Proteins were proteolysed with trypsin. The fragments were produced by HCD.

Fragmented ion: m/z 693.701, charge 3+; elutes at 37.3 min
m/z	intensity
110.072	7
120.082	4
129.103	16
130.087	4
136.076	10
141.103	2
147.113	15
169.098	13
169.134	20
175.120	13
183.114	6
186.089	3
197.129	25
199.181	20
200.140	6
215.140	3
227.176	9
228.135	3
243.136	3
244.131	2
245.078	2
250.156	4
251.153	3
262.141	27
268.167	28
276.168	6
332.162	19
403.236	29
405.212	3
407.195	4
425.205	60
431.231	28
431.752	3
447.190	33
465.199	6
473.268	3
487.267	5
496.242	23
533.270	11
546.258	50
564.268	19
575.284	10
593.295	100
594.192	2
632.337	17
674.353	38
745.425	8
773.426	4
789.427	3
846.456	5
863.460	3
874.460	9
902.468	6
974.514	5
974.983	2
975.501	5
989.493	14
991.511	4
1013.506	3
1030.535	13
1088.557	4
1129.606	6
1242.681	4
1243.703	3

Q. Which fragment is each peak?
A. y5+ (632.34), y8+ (989.49), y1+ (175.12), y4+ (533.27), y7+ (874.46), y6+ (745.43), H immonium (110.07), b16++ (902.47), y2+ (276.17), a2+ (200.14), b9-H2O++ (487.27), b9-NH3+ (974.51), b8-NH3+ (846.46), y9+ (1088.56), b2+ (228.14), y3+ (405.21), b7-NH3+ (789.43)

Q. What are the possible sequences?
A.
1. QVLLHSQGQVDQ[+0.9840]IVQETR - very strong

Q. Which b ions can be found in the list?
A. b2 and b16.

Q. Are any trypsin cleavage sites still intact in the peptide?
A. No site was missed.